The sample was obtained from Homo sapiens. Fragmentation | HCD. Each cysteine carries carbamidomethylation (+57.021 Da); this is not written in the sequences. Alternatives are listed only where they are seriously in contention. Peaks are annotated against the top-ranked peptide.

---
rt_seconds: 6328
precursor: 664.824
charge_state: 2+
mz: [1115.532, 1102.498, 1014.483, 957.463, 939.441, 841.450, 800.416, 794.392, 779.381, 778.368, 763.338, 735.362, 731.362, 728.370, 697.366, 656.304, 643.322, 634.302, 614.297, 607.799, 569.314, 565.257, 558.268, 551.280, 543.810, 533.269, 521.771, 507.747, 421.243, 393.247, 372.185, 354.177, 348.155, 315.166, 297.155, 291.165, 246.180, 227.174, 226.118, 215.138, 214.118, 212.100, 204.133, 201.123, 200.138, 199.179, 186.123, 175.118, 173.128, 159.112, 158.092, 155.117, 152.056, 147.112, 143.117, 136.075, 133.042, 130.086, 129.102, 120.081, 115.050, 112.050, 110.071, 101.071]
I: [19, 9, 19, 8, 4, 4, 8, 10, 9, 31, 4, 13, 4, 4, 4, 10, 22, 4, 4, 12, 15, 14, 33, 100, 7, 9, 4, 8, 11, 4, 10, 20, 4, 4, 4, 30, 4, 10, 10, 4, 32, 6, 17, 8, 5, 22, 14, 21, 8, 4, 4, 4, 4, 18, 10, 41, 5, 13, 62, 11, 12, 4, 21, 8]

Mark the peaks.
147.112 is y1, 204.133 is y2, 291.165 is y3, 551.280 is y5, 794.392 is y7, 957.463 is y8, 1014.483 is y9, 507.747 is y9^2, 1115.532 is y10, 558.268 is y10^2, 607.799 is y11^2, 115.050 is b1, 214.118 is b2, 315.166 is b3, 372.185 is b4, 778.368 is b7, 129.102 is y1-H2O, 130.086 is y1-NH3, 533.269 is y5-H2O, 297.155 is b3-H2O, 354.177 is b4-H2O, 186.123 is a2, 656.304 is precursor-NH3^2, 173.128 is int. VT-CO, 201.123 is int. VT, 348.155 is int. PYS, 136.075 is immonium Y

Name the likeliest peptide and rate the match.
  [+43.0058]-AVTGYKDPYSGK [0.99]

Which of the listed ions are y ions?
y1, y2, y3, y5, y7, y8, y9, y10 and y11.